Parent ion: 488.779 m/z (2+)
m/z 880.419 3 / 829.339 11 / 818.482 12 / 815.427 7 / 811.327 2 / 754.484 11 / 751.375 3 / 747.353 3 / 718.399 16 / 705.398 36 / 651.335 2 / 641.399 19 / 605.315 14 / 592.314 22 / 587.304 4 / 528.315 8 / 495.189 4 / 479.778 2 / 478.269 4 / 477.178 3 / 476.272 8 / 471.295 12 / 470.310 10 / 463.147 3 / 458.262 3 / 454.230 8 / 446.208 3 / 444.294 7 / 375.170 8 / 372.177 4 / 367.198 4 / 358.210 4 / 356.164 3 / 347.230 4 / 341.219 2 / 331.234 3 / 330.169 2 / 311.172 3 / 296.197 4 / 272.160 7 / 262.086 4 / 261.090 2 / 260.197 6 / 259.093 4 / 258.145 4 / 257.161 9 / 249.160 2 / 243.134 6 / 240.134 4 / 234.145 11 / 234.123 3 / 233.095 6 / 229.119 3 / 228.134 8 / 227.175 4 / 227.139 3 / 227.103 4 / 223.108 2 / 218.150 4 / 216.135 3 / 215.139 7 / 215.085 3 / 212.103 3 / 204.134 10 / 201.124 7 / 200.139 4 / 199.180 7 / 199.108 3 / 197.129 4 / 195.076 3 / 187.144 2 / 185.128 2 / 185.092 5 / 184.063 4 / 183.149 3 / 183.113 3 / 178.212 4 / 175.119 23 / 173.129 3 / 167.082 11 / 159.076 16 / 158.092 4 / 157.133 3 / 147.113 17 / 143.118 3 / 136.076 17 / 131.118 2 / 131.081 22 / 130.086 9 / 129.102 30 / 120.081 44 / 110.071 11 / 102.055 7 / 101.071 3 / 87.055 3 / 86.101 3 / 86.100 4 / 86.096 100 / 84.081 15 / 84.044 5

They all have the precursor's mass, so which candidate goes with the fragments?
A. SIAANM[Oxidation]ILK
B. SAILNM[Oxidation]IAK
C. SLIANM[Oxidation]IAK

Choice B, SAILNM[Oxidation]IAK. b and y ions with a match: 5 for A, 9 for B and 6 for C.

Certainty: 99%
Ions assigned:
147.113 y1+ +K
218.150 y2+ +A
331.234 y3+ +I
478.269 y4+ +M[Oxidation]
592.314 y5+ +N
705.398 y6+ +L
818.482 y7+ +I
159.076 b2+ +SA
272.160 b3+ +I
129.102 y1-H2O+
130.086 y1-NH3+
200.139 y2-H2O+
201.124 y2-NH3+
528.315 y5-CH4SO+
641.399 y6-CH4SO+
754.484 y7-CH4SO+
131.081 a2+
479.778 parent-H2O++
341.219 internal ILN
375.170 internal LNM[Oxidation]
446.208 internal NM[Oxidation]IA
84.081 imm. K-NH3
86.096 imm. L/I
87.055 imm. N